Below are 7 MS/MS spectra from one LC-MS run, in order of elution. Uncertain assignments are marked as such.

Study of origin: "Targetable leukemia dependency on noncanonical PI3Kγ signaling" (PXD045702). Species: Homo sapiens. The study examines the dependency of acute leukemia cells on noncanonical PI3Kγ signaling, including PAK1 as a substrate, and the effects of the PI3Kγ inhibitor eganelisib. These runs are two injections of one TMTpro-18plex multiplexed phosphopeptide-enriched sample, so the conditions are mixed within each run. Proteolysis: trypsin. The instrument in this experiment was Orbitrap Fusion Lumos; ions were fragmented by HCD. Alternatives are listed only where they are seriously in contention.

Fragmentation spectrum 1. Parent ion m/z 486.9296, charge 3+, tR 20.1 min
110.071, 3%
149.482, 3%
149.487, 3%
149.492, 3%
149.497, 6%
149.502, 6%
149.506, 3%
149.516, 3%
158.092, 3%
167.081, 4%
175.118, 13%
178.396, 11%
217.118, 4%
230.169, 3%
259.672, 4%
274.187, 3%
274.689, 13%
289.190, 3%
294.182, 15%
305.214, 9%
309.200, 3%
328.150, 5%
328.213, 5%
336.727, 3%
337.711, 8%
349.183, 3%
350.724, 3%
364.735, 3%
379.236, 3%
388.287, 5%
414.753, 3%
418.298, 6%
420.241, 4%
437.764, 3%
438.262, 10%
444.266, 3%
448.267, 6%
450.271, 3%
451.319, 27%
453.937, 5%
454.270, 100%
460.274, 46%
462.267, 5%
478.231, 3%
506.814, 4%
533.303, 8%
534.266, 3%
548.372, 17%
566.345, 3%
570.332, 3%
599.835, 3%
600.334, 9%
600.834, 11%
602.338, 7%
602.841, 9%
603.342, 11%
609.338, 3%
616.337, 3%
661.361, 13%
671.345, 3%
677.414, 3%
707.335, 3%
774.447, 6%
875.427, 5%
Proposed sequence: (tmtpro)-RGS(ph)IGAALSSR
ID confidence: 0.99
Formula: C51[13C]7H105N18[15N]2O21P | Error: -0.5 ppm | Intensity explained: 38% | Bond coverage: 7 of 10 | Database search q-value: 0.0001 | Taxon: Homo sapiens
Peak assignments:
110.071, 3% [none]
149.482, 3% [none]
149.487, 3% [none]
149.492, 3% [none]
149.497, 6% [none]
149.502, 6% [none]
149.506, 3% [none]
149.516, 3% [none]
158.092, 3% [y1-NH3]
167.081, 4% [none]
175.118, 13% [y1]
178.396, 11% [none]
217.118, 4% [none]
230.169, 3% [none]
259.672, 4% [b2^2]
274.187, 3% [none]
274.689, 13% [none]
289.190, 3% [none]
294.182, 15% [b3-H3PO4^2]
305.214, 9% [whole tag]
309.200, 3% [none]
328.150, 5% [none]
328.213, 5% [none]
336.727, 3% [none]
337.711, 8% [none]
349.183, 3% [y3]
350.724, 3% [b4-H3PO4^2]
364.735, 3% [none]
379.236, 3% [b5-H3PO4^2]
388.287, 5% [none]
414.753, 3% [b6-H3PO4^2]
418.298, 6% [none]
420.241, 4% [none]
437.764, 3% [none]
438.262, 10% [none]
444.266, 3% [none]
448.267, 6% [none]
450.271, 3% [b7-H3PO4^2]
451.319, 27% [none]
453.937, 5% [none]
454.270, 100% [p-H3PO4^3]
460.274, 46% [none]
462.267, 5% [y4]
478.231, 3% [none]
506.814, 4% [b8-H3PO4^2]
533.303, 8% [y5]
534.266, 3% [none]
548.372, 17% [none]
566.345, 3% [none]
570.332, 3% [none]
599.835, 3% [none]
600.334, 9% [none]
600.834, 11% [none]
602.338, 7% [none]
602.841, 9% [none]
603.342, 11% [none]
609.338, 3% [none]
616.337, 3% [none]
661.361, 13% [y7]
671.345, 3% [none]
677.414, 3% [none]
707.335, 3% [none]
774.447, 6% [y8]
875.427, 5% [none]

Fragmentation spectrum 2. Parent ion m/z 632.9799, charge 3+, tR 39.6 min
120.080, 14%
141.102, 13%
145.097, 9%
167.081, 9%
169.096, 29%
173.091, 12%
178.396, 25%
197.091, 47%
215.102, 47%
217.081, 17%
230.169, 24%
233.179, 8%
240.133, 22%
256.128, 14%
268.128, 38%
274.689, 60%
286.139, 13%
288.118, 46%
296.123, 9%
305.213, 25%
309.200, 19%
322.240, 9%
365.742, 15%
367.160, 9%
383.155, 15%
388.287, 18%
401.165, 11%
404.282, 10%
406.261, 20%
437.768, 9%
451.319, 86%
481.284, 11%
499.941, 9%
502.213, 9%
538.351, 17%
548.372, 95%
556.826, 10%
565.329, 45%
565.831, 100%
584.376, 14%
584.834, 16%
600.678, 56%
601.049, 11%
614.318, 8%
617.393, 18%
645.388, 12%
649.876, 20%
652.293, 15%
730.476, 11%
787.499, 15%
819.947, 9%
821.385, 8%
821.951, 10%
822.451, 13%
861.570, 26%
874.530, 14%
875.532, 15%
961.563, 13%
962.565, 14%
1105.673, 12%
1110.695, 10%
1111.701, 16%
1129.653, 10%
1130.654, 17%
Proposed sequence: (ac)-ATADTPAPASSGLS(ph)PK(tmtpro)
ID confidence: 0.99
Formula: C72[13C]7H131N18[15N]2O31P | Error: -1.2 ppm | Intensity explained: 61% | Bond coverage: 7 of 15 | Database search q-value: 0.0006 | Taxon: Homo sapiens
Peak assignments:
120.080, 14% [none]
141.102, 13% [internal-PA-CO]
145.097, 9% [internal-TA-CO]
167.081, 9% [none]
169.096, 29% [internal-PA]
173.091, 12% [internal-TA]
178.396, 25% [none]
197.091, 47% [b2-H2O]
215.102, 47% [b2]
217.081, 17% [internal-DT]
230.169, 24% [none]
233.179, 8% [none]
240.133, 22% [internal-APA]
256.128, 14% [internal-PAS]
268.128, 38% [b3-H2O]
274.689, 60% [y2^2]
286.139, 13% [b3]
288.118, 46% [internal-TAD]
296.123, 9% [none]
305.213, 25% [whole tag]
309.200, 19% [y3-H3PO4^2]
322.240, 9% [none]
365.742, 15% [y4-H3PO4^2]
367.160, 9% [none]
383.155, 15% [b4-H2O]
388.287, 18% [none]
401.165, 11% [b4]
404.282, 10% [none]
406.261, 20% [none]
437.768, 9% [y6-H3PO4^2]
451.319, 86% [y1]
481.284, 11% [y7-H3PO4^2]
499.941, 9% [none]
502.213, 9% [b5]
538.351, 17% [none]
548.372, 95% [y2]
556.826, 10% [none]
565.329, 45% [y9-H3PO4^2]
565.831, 100% [none]
584.376, 14% [none]
584.834, 16% [none]
600.678, 56% [none]
601.049, 11% [none]
614.318, 8% [y9^2]
617.393, 18% [y3-H3PO4]
645.388, 12% [none]
649.876, 20% [none]
652.293, 15% [b7-H2O]
730.476, 11% [y4-H3PO4]
787.499, 15% [y5-H3PO4]
819.947, 9% [none]
821.385, 8% [none]
821.951, 10% [none]
822.451, 13% [none]
861.570, 26% [none]
874.530, 14% [y6-H3PO4]
875.532, 15% [y6-H3PO4 isotope]
961.563, 13% [y7-H3PO4]
962.565, 14% [y7-H3PO4 isotope]
1105.673, 12% [none]
1110.695, 10% [none]
1111.701, 16% [none]
1129.653, 10% [y9-H3PO4]
1130.654, 17% [none]

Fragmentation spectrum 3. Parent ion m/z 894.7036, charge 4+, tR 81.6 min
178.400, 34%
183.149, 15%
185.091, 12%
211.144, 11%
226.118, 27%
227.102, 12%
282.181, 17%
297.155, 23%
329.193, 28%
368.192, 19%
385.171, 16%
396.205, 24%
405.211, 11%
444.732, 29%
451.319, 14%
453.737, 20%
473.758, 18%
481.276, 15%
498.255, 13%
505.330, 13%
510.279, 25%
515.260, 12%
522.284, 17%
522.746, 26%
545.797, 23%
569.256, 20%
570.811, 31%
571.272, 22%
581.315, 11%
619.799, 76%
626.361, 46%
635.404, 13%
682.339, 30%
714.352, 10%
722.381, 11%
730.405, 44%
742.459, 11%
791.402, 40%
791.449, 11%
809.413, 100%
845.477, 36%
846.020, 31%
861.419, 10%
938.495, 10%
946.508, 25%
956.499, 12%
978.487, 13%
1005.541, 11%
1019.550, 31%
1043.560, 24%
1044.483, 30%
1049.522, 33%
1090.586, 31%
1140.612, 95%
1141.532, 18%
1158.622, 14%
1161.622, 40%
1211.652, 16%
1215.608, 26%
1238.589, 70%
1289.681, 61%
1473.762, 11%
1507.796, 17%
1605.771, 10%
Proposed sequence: (tmtpro)-TVC(cam)GSPLAAQPSPSAELPQAAPPPPGS(ph)PSLPGR
ID confidence: 0.90
Formula: C147[13C]7H249N40[15N]2O51PS | Error: +1.0 ppm | Intensity explained: 67% | Bond coverage: 14 of 32 | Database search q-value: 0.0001 | Taxon: Homo sapiens
Peak assignments:
178.400, 34% [none]
183.149, 15% [internal-PL-CO]
185.091, 12% [internal-SP]
211.144, 11% [internal-PL]
226.118, 27% [internal-QP]
227.102, 12% [none]
282.181, 17% [internal-PLA]
297.155, 23% [internal-AQP]
329.193, 28% [y3]
368.192, 19% [internal-AAQP]
385.171, 16% [internal-PSAE]
396.205, 24% [none]
405.211, 11% [none]
444.732, 29% [none]
451.319, 14% [none]
453.737, 20% [none]
473.758, 18% [y10-H3PO4^2]
481.276, 15% [internal-PLAAQ]
498.255, 13% [internal-PSAEL]
505.330, 13% [b2]
510.279, 25% [none]
515.260, 12% [none]
522.284, 17% [y11-H3PO4^2]
522.746, 26% [y10^2]
545.797, 23% [none]
569.256, 20% [internal-PSPSAE]
570.811, 31% [y12-H3PO4^2]
571.272, 22% [y11^2]
581.315, 11% [none]
619.799, 76% [y12^2]
626.361, 46% [y6]
635.404, 13% [none]
682.339, 30% [none]
714.352, 10% [none]
722.381, 11% [b4]
730.405, 44% [none]
742.459, 11% [none]
791.402, 40% [b5-H2O]
791.449, 11% [none]
809.413, 100% [b5]
845.477, 36% [none]
846.020, 31% [none]
861.419, 10% [none]
938.495, 10% [none]
946.508, 25% [y10-H3PO4]
956.499, 12% [none]
978.487, 13% [none]
1005.541, 11% [none]
1019.550, 31% [b7]
1043.560, 24% [y11-H3PO4]
1044.483, 30% [y10]
1049.522, 33% [none]
1090.586, 31% [b8]
1140.612, 95% [y12-H3PO4]
1141.532, 18% [y11]
1158.622, 14% [none]
1161.622, 40% [b9]
1211.652, 16% [y13-H3PO4]
1215.608, 26% [none]
1238.589, 70% [y12]
1289.681, 61% [b10]
1473.762, 11% [b12]
1507.796, 17% [y16-H3PO4]
1605.771, 10% [y16]

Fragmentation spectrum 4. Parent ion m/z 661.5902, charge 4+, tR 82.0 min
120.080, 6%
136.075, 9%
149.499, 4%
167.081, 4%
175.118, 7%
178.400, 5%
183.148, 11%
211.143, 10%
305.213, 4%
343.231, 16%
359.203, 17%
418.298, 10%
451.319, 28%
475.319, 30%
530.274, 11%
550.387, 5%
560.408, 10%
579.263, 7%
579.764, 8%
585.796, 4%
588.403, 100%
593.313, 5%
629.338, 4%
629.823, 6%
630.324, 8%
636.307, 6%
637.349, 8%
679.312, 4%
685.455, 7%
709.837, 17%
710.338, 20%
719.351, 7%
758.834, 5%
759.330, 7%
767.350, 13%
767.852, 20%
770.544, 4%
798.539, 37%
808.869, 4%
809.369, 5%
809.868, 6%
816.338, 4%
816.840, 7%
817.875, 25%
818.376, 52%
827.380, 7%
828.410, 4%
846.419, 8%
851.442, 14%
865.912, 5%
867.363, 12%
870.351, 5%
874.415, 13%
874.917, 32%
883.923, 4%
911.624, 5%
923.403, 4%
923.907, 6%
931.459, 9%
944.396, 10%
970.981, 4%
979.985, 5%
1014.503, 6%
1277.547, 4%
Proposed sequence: (tmtpro)-LGLPLLTDC(cam)AQPSRPHGS(ph)PSR
ID confidence: 0.95
Formula: C104[13C]7H185N32[15N]2O36PS | Error: -0.3 ppm | Intensity explained: 58% | Bond coverage: 10 of 20 | Taxon: Homo sapiens
Peak assignments:
120.080, 6% [none]
136.075, 9% [none]
149.499, 4% [none]
167.081, 4% [none]
175.118, 7% [y1]
178.400, 5% [none]
183.148, 11% [internal-LP-CO]
211.143, 10% [internal-LP]
305.213, 4% [whole tag]
343.231, 16% [none]
359.203, 17% [y3]
418.298, 10% [b1]
451.319, 28% [none]
475.319, 30% [b2]
530.274, 11% [y10-H3PO4^2]
550.387, 5% [none]
560.408, 10% [a3]
579.263, 7% [y10^2]
579.764, 8% [y10^2 isotope]
585.796, 4% [none]
588.403, 100% [b3]
593.313, 5% [none]
629.338, 4% [none]
629.823, 6% [y12-H3PO4^2]
630.324, 8% [y12-H3PO4^2 isotope]
636.307, 6% [none]
637.349, 8% [none]
679.312, 4% [none]
685.455, 7% [b4]
709.837, 17% [y13-H3PO4^2]
710.338, 20% [y13-H3PO4^2 isotope]
719.351, 7% [y7-H3PO4]
758.834, 5% [none]
759.330, 7% [none]
767.350, 13% [y14-H3PO4^2]
767.852, 20% [y14-H3PO4^2 isotope]
770.544, 4% [a5]
798.539, 37% [b5]
808.869, 4% [none]
809.369, 5% [none]
809.868, 6% [none]
816.338, 4% [y14^2]
816.840, 7% [y14^2 isotope]
817.875, 25% [y15-H3PO4^2]
818.376, 52% [none]
827.380, 7% [none]
828.410, 4% [none]
846.419, 8% [none]
851.442, 14% [none]
865.912, 5% [none]
867.363, 12% [none]
870.351, 5% [none]
874.415, 13% [y16-H3PO4^2]
874.917, 32% [none]
883.923, 4% [none]
911.624, 5% [b6]
923.403, 4% [y16^2]
923.907, 6% [y16^2 isotope]
931.459, 9% [none]
944.396, 10% [none]
970.981, 4% [none]
979.985, 5% [none]
1014.503, 6% [none]
1277.547, 4% [none]

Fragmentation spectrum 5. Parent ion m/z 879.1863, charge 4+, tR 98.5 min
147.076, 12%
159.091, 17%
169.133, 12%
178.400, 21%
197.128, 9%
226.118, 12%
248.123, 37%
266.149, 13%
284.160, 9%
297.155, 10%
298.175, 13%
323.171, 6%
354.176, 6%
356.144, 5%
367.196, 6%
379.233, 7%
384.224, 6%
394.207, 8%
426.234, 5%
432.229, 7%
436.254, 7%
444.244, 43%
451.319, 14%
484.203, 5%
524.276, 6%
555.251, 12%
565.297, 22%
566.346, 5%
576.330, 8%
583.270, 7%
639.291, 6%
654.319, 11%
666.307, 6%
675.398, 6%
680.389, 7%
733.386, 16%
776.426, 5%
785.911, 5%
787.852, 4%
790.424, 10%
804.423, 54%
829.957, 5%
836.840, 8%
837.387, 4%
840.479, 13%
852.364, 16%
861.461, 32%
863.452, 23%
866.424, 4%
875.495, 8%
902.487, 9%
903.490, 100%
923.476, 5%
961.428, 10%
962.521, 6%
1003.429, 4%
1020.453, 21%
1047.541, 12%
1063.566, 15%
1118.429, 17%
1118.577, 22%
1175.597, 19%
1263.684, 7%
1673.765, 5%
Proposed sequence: (tmtpro)-MEPAAVPPQAMNSGS(ph)PAPQSNQVPVSLPVTQ
ID confidence: 0.60
Competing matches: (tmtpro)-MEPAAVPPQAMNSGSPAPQS(ph)NQVPVSLPVTQ, probability 0.15; (tmtpro)-MEPAAVPPQAMNS(ph)GSPAPQSNQVPVSLPVTQ, probability 0.15
Too few site-determining ions to place the modification firmly.
Taxon: Homo sapiens
Peak assignments (best match):
147.076, 12% [y1]
159.091, 17% [none]
169.133, 12% [none]
178.400, 21% [none]
197.128, 9% [none]
226.118, 12% [none]
248.123, 37% [y2]
266.149, 13% [internal-PAP]
284.160, 9% [internal-PVS]
297.155, 10% [internal-PQA]
298.175, 13% [internal-SLP]
323.171, 6% [internal-PPQ]
354.176, 6% [none]
356.144, 5% [none]
367.196, 6% [none]
379.233, 7% [none]
384.224, 6% [none]
394.207, 8% [internal-PPQA]
426.234, 5% [y4-H2O]
432.229, 7% [none]
436.254, 7% [b1]
444.244, 43% [y4]
451.319, 14% [none]
484.203, 5% [none]
524.276, 6% [none]
555.251, 12% [internal-PQSNQ]
565.297, 22% [b2]
566.346, 5% [none]
576.330, 8% [none]
583.270, 7% [none]
639.291, 6% [internal-PPQAMN]
654.319, 11% [internal-PQSNQV]
666.307, 6% [none]
675.398, 6% [none]
680.389, 7% [none]
733.386, 16% [b4]
776.426, 5% [a5]
785.911, 5% [none]
787.852, 4% [none]
790.424, 10% [none]
804.423, 54% [b5]
829.957, 5% [none]
836.840, 8% [none]
837.387, 4% [none]
840.479, 13% [y8]
852.364, 16% [none]
861.461, 32% [none]
863.452, 23% [none]
866.424, 4% [none]
875.495, 8% [a6]
902.487, 9% [none]
903.490, 100% [b6]
923.476, 5% [none]
961.428, 10% [none]
962.521, 6% [none]
1003.429, 4% [none]
1020.453, 21% [none]
1047.541, 12% [none]
1063.566, 15% [none]
1118.429, 17% [none]
1118.577, 22% [none]
1175.597, 19% [none]
1263.684, 7% [none]
1673.765, 5% [none]

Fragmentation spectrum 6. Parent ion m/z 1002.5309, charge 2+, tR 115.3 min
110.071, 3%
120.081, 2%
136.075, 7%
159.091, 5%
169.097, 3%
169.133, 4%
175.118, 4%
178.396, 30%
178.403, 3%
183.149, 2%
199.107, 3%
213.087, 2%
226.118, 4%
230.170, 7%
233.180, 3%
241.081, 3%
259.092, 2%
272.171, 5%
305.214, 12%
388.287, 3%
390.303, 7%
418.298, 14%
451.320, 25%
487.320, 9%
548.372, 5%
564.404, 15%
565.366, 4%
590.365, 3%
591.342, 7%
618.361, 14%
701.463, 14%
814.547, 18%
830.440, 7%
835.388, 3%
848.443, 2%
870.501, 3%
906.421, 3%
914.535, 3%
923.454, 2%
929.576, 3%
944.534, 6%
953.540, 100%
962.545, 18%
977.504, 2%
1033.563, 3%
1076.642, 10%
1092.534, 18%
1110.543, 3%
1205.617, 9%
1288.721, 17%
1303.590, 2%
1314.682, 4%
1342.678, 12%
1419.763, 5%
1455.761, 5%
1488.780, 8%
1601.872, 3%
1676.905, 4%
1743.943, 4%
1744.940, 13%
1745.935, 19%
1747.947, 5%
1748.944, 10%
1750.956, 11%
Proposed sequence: (tmtpro)-IS(ph)MPDFDLHLK(tmtpro)
ID confidence: 0.99
Formula: C76[13C]14H145N16[15N]4O26PS | Error: +1.2 ppm | Intensity explained: 60% | Bond coverage: 9 of 10 | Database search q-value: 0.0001 | Taxon: Homo sapiens
Peak assignments:
110.071, 3% [H immonium]
120.081, 2% [F immonium]
136.075, 7% [none]
159.091, 5% [none]
169.097, 3% [none]
169.133, 4% [none]
175.118, 4% [none]
178.396, 30% [none]
178.403, 3% [none]
183.149, 2% [none]
199.107, 3% [none]
213.087, 2% [internal-PD]
226.118, 4% [none]
230.170, 7% [none]
233.180, 3% [none]
241.081, 3% [none]
259.092, 2% [none]
272.171, 5% [none]
305.214, 12% [whole tag]
388.287, 3% [none]
390.303, 7% [a1]
418.298, 14% [b1]
451.320, 25% [y1]
487.320, 9% [b2-H3PO4]
548.372, 5% [none]
564.404, 15% [y2]
565.366, 4% [none]
590.365, 3% [none]
591.342, 7% [none]
618.361, 14% [b3-H3PO4]
701.463, 14% [y3]
814.547, 18% [y4]
830.440, 7% [b5-H3PO4]
835.388, 3% [none]
848.443, 2% [none]
870.501, 3% [none]
906.421, 3% [none]
914.535, 3% [none]
923.454, 2% [none]
929.576, 3% [y5]
944.534, 6% [none]
953.540, 100% [p-H3PO4^2]
962.545, 18% [none]
977.504, 2% [b6-H3PO4]
1033.563, 3% [none]
1076.642, 10% [y6]
1092.534, 18% [b7-H3PO4]
1110.543, 3% [none]
1205.617, 9% [b8-H3PO4]
1288.721, 17% [y8]
1303.590, 2% [b8]
1314.682, 4% [none]
1342.678, 12% [b9-H3PO4]
1419.763, 5% [y9]
1455.761, 5% [b10-H3PO4]
1488.780, 8% [y10-H3PO4]
1601.872, 3% [none]
1676.905, 4% [none]
1743.943, 4% [none]
1744.940, 13% [none]
1745.935, 19% [none]
1747.947, 5% [none]
1748.944, 10% [none]
1750.956, 11% [none]

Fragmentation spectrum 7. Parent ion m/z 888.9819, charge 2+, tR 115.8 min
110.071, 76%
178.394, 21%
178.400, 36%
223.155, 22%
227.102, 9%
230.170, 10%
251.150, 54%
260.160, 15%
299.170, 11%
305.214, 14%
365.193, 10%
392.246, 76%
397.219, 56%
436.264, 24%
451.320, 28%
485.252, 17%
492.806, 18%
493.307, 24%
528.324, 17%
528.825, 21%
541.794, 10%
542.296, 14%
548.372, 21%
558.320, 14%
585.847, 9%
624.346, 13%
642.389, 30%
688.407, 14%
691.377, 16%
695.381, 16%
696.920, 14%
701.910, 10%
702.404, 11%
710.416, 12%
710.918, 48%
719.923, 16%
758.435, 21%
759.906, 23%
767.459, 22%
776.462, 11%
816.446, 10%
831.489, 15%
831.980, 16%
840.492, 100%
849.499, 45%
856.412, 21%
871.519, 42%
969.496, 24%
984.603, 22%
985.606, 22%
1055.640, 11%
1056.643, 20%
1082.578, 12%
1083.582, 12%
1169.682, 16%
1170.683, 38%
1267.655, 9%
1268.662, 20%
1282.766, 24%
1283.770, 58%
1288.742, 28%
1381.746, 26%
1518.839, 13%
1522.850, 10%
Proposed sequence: (tmtpro)-SPS(ph)SLLIANLHLQ
ID confidence: 0.80
Competing matches: (tmtpro)-SPSS(ph)LLIANLHLQ, probability 0.20
Too few site-determining ions to place the modification firmly.
Taxon: Homo sapiens
Peak assignments (best match):
110.071, 76% [H immonium]
178.394, 21% [none]
178.400, 36% [none]
223.155, 22% [none]
227.102, 9% [none]
230.170, 10% [none]
251.150, 54% [none]
260.160, 15% [y2]
299.170, 11% [internal-IAN]
305.214, 14% [whole tag]
365.193, 10% [internal-NLH]
392.246, 76% [b1]
397.219, 56% [y3]
436.264, 24% [none]
451.320, 28% [none]
485.252, 17% [none]
492.806, 18% [none]
493.307, 24% [none]
528.324, 17% [none]
528.825, 21% [none]
541.794, 10% [none]
542.296, 14% [none]
548.372, 21% [none]
558.320, 14% [b3-H3PO4]
585.847, 9% [none]
624.346, 13% [y5]
642.389, 30% [none]
688.407, 14% [none]
691.377, 16% [none]
695.381, 16% [y6]
696.920, 14% [none]
701.910, 10% [none]
702.404, 11% [none]
710.416, 12% [b11-H3PO4^2]
710.918, 48% [none]
719.923, 16% [none]
758.435, 21% [b5-H3PO4]
759.906, 23% [none]
767.459, 22% [none]
776.462, 11% [none]
816.446, 10% [none]
831.489, 15% [none]
831.980, 16% [none]
840.492, 100% [none]
849.499, 45% [none]
856.412, 21% [b5]
871.519, 42% [b6-H3PO4]
969.496, 24% [b6]
984.603, 22% [b7-H3PO4]
985.606, 22% [b7-H3PO4 isotope]
1055.640, 11% [b8-H3PO4]
1056.643, 20% [none]
1082.578, 12% [b7]
1083.582, 12% [b7 isotope]
1169.682, 16% [b9-H3PO4]
1170.683, 38% [none]
1267.655, 9% [b9]
1268.662, 20% [none]
1282.766, 24% [b10-H3PO4]
1283.770, 58% [none]
1288.742, 28% [none]
1381.746, 26% [none]
1518.839, 13% [none]
1522.850, 10% [none]